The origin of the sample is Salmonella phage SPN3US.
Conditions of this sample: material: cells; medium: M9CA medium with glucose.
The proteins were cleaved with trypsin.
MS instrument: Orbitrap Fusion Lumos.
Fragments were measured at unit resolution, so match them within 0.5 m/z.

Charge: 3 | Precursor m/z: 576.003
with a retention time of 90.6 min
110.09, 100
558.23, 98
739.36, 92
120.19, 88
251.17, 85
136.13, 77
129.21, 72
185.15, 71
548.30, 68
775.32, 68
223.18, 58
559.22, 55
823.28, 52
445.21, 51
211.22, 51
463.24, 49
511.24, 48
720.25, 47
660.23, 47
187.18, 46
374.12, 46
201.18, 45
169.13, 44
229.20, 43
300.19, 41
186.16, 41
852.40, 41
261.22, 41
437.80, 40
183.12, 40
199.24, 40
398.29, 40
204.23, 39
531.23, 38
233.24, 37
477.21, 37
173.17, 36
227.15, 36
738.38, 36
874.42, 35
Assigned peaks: 204.23 y2, 660.23 y6, 775.32 y7, 874.42 y8, 437.80 y8++, 738.38 y13++, 251.17 b2, 398.29 b3, 511.24 b4, 739.36 b6, 852.40 b7, 223.18 a2, 110.09 imm(H), 120.19 imm(F)
Candidate: HLFLLDLVDKNLTGK
Confidence: 0.99
Other contenders: none
Elemental formula: C80H132N20O22; Intensity explained: 39%; Cleavages seen: 8 of 14; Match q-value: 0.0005; Residues whose order the peaks leave open: H1-L2, L5-D6, K10-T13, G14-K15